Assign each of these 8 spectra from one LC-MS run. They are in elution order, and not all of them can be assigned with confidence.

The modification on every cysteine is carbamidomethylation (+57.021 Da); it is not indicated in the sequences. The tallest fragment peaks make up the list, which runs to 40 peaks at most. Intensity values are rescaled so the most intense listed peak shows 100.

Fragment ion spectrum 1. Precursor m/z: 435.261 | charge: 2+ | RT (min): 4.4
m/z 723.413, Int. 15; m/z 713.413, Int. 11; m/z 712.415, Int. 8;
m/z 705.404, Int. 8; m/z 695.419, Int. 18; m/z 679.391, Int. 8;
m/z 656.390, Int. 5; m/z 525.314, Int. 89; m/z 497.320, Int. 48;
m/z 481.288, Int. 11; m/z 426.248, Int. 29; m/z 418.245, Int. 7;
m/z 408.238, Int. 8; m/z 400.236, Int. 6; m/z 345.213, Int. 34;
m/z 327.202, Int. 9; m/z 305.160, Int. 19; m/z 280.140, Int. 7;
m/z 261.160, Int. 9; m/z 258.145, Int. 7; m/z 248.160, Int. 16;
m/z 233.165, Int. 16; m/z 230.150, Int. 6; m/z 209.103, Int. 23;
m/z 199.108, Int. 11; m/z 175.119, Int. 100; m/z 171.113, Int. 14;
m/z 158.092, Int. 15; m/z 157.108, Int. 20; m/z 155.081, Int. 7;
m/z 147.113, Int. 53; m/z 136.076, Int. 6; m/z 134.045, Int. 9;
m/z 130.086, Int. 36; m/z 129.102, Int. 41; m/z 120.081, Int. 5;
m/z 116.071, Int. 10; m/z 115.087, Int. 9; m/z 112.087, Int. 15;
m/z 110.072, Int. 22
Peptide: RPATVPTK
Certainty: 85%
Identified fragments:
112.087 R-NH3 immonium
129.102 y1-H2O+
130.086 y1-NH3+
147.113 y1+
171.113 int PT-CO
199.108 int PT
230.150 y2-H2O+
248.160 y2+
327.202 y3-H2O+
345.213 y3+
408.238 b4-H2O+
426.248 b4+
497.320 a5+
525.314 b5+
695.419 a7+
705.404 b7-H2O+
713.413 y7+
723.413 b7+

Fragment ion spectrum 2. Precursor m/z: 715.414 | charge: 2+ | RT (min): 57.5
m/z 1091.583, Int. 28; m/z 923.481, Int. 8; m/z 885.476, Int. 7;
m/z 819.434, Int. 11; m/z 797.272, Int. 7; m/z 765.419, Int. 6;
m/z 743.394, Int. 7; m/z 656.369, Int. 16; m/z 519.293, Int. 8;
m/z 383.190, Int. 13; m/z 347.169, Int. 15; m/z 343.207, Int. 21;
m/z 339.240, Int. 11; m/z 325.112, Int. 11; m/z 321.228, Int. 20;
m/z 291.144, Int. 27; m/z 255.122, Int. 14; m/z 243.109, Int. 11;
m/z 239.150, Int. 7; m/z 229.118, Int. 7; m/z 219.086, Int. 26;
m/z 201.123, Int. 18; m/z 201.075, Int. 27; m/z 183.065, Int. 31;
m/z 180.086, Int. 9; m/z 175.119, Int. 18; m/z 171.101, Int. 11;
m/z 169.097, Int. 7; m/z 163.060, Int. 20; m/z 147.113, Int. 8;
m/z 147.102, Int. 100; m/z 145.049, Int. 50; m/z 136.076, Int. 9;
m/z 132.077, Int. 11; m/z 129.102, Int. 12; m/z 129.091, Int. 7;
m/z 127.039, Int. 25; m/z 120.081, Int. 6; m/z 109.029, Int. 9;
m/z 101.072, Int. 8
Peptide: KPLPAGTPLPDAPR
Certainty: 85%
Identified fragments:
175.119 y1+
321.228 b3-H2O+
339.240 b3+
343.207 y3+
765.419 y7+
923.481 y9+
1091.583 y11+

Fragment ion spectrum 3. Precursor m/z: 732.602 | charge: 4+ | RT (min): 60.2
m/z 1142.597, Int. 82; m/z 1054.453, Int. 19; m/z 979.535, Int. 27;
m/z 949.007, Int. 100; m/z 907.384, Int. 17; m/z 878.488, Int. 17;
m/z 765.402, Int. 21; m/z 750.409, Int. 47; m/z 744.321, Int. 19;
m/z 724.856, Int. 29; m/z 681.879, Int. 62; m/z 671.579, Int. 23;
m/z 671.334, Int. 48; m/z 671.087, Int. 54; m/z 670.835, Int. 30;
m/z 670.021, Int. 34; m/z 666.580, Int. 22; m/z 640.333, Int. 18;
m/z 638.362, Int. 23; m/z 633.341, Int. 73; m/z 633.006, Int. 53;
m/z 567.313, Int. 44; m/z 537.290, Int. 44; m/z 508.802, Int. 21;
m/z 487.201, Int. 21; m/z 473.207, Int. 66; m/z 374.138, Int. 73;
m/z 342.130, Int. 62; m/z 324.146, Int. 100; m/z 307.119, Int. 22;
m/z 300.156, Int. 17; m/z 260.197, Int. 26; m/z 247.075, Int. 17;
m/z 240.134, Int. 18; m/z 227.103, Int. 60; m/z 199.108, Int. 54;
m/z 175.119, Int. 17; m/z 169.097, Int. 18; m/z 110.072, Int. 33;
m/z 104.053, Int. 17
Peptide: MDPEDGGEAQPTAQHSTASPPTVPRPPR picked at isotope +1
Certainty: 90%
Identified fragments:
104.053 M immonium
110.072 H immonium
175.119 y1+
247.075 b2+
342.130 int DPE
508.802 y9++
633.006 y18+++
633.341 y18+++ isotope
638.362 y12++
670.835 y26++++
671.087 y26++++ isotope
671.334 y26++++ 2nd isotope
671.579 y26++++ 3rd isotope
681.879 y13++
750.409 y14++
949.007 y18++

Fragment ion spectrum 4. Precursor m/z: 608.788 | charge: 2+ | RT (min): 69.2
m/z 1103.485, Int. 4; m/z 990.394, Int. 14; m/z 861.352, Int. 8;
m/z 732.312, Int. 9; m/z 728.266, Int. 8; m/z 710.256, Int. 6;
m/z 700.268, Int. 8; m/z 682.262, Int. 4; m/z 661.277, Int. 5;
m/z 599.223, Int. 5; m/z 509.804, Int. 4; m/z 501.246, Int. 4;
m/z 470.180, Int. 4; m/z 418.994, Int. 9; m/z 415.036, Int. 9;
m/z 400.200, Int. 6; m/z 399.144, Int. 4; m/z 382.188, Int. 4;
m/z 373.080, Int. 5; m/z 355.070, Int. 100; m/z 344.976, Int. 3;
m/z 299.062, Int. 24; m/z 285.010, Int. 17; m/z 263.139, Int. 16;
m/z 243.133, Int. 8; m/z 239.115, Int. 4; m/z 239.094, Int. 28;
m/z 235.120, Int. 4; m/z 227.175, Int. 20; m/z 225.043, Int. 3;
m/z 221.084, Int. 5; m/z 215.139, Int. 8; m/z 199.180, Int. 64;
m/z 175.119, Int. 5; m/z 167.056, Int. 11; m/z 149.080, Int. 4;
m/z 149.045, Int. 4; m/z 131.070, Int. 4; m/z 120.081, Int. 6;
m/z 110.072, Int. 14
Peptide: ILEEACTHPF
Certainty: 99%
Identified fragments:
110.072 H immonium
120.081 F immonium
199.180 a2+
227.175 b2+
263.139 y2+
382.188 y3-H2O+
399.144 int CTH
400.200 y3+
470.180 int ACTH
501.246 y4+
661.277 y5+
732.312 y6+
861.352 y7+
990.394 y8+
1103.485 y9+

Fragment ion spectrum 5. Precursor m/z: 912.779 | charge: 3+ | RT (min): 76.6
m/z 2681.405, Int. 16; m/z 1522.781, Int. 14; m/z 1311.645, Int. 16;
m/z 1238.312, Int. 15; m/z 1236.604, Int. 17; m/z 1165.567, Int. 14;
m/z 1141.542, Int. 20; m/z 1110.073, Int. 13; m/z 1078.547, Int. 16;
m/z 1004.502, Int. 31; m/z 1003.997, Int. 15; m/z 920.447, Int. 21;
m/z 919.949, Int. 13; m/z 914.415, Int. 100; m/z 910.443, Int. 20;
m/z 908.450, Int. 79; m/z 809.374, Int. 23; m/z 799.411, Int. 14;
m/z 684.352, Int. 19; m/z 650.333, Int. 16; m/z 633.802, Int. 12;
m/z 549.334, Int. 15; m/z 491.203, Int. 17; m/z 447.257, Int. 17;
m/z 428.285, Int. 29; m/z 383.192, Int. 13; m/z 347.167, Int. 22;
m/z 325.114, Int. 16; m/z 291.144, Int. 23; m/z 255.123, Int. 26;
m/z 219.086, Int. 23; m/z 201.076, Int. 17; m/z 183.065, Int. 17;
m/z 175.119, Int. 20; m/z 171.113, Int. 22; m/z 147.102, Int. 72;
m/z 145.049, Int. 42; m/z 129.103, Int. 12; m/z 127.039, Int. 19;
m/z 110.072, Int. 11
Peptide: SAGGGGGPTSPAPTTTTTASGIPHGWQQR picked at isotope +1
Certainty: 90%
Identified fragments:
110.072 H immonium
175.119 y1+
383.192 int PTSP
908.450 y7+
919.949 y17++
920.447 y17++ isotope
1003.997 y19++
1004.502 y8-NH3+
1078.547 y9+
1165.567 y10+
1236.604 y11+

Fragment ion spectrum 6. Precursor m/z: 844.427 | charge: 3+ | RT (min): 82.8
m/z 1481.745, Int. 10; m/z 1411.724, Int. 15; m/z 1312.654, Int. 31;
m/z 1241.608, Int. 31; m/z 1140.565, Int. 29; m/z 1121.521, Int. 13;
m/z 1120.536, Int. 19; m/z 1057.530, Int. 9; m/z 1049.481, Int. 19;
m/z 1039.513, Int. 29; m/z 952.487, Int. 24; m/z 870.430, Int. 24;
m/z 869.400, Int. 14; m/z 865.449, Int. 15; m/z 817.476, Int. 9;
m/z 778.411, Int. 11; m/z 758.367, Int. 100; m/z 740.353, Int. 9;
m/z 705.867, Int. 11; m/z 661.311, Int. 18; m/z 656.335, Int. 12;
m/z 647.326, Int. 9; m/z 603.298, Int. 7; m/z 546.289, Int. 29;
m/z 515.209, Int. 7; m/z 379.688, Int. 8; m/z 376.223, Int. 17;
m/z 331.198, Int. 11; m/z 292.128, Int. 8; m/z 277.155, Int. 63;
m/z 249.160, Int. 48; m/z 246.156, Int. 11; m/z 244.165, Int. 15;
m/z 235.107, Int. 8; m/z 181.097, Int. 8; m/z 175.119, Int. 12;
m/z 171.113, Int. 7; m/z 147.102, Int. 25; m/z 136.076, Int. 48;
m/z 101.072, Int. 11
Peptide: SSNQSPLRPGSSLVAYQPN(+0.98)GGTSPK picked at isotope +1
Certainty: 75%
Identified fragments:
101.072 Q immonium
136.076 Y immonium
171.113 int VA
235.107 int AY
244.165 y2+
292.128 int YQ
331.198 y3+
379.688 y8++
515.209 int PN(+0.98)GGTS
546.289 y6+
647.326 b13-H2O++
656.335 b13++
661.311 y7+
705.867 b14++
740.353 y8-H2O+
758.367 y8+
869.400 y9-NH3+
870.430 b8+
1049.481 y10+
1057.530 y21++
1120.536 y11+
1481.745 b15+

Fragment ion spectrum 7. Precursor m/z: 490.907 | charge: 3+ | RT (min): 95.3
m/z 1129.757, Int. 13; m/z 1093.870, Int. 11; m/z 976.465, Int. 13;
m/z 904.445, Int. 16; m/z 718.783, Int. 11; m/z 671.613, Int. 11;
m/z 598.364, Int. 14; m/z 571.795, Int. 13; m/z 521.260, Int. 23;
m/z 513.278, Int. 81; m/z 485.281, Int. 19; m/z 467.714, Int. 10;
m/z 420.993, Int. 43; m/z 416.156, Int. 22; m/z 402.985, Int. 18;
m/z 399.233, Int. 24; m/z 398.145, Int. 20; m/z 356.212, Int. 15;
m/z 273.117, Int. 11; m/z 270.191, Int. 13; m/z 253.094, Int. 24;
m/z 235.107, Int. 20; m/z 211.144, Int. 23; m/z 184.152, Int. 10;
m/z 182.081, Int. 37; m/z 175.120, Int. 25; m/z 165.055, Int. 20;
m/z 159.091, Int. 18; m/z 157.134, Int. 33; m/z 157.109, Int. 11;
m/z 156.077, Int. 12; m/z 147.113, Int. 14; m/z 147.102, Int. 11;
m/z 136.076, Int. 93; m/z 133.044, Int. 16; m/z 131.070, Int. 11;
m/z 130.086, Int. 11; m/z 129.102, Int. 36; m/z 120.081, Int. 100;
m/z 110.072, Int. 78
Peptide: RLENIYDHFTY
Certainty: 99%
Identified fragments:
110.072 H immonium
120.081 F immonium
136.076 Y immonium
182.081 y1+
253.094 int DH
270.191 b2+
399.233 b3+
416.156 int YDH
485.281 a4+
513.278 b4+
521.260 b8++
904.445 b7+

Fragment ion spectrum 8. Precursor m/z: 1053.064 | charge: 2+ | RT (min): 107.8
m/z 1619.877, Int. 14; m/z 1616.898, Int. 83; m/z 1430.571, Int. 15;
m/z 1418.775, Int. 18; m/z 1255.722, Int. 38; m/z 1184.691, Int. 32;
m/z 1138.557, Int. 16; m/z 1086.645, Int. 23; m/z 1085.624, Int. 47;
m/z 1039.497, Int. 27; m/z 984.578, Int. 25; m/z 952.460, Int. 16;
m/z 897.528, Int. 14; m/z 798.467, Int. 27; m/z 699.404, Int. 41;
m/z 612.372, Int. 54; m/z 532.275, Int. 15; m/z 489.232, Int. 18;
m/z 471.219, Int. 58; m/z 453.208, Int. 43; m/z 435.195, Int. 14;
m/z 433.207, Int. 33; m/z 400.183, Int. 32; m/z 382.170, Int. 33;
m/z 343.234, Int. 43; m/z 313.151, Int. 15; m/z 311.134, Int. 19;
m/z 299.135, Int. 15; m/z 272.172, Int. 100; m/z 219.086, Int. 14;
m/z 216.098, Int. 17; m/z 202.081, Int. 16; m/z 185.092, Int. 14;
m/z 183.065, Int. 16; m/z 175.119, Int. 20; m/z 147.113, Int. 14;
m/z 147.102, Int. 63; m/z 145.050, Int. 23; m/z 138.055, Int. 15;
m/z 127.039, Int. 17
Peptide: ASGTTAPTYAVTSVVSPATPVK
Certainty: 99%
Identified fragments:
147.113 y1+
185.092 int SP
216.098 b3+
299.135 b4-H2O+
343.234 y3+
400.183 b5-H2O+
433.207 int APTY
471.219 b6-H2O+
489.232 b6+
532.275 int PTYAV
612.372 y6+
699.404 y7+
798.467 y8+
897.528 y9+
984.578 y10+
1085.624 y11+
1184.691 y12+
1255.722 y13+
1418.775 y14+
1616.898 y16+

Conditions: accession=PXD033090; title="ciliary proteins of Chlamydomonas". Sample organism: Chlamydomonas reinhardtii. Experimental condition: strain: 21gr (CC-1690, mt+); genotype: wild type; material: cilia. Peptides were generated by digestion with trypsin. Mass spectrometer: Q Exactive HF. Fragmentation method: HCD.